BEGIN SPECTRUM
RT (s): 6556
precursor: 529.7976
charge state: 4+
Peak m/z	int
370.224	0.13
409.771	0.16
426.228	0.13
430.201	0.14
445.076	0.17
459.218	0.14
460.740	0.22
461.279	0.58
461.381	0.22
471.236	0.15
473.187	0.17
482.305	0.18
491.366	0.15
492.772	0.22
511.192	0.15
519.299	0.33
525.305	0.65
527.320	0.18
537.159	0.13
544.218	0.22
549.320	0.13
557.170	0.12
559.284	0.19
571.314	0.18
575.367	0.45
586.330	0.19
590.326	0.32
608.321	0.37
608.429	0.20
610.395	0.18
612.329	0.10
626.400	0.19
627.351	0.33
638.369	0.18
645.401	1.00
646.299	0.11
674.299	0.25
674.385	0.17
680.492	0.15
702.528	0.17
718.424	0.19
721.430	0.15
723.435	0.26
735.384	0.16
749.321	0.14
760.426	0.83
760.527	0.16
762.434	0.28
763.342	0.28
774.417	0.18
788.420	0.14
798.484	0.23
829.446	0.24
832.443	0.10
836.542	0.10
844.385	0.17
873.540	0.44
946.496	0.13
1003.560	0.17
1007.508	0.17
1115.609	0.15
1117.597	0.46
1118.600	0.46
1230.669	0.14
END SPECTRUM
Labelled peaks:
y4 461.28
y6 645.40
y7 760.43
y10 1117.60
y10²⁺ 559.28
y11 1230.67
b4 426.23
b7²⁺ 370.22
y9-H2O²⁺ 492.77
b7-H2O 721.43
internal DELD 473.19
y10 M+1 1118.60
Top hit: EKAPSIIFIDELDAIGTKR
Match confidence: 0.90
Runners-up: n/a
PTMs: none
Chemical formula: C95H158N24O30
Theoretical neutral mass: 2115.1576 Da
Precursor mass error: +1.8 ppm
Explained intensity: 30%
Bonds covered: 7 of 18
From protein: 26S proteasome regulatory subunit 6A (PSMC3, P17980)
Organism: Homo sapiens
Precursor neutral mass: 2115.161 Da
Order taken from the database: E1-P4, S5-I7, D10-L12, A14-I15, G16-R19

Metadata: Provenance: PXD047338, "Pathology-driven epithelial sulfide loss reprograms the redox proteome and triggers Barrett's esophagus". Origin (species): Homo sapiens. Conditions of this sample: material: esophageal biopsy. Digestion enzyme: trypsin. Acquired on timsTOF Pro 2.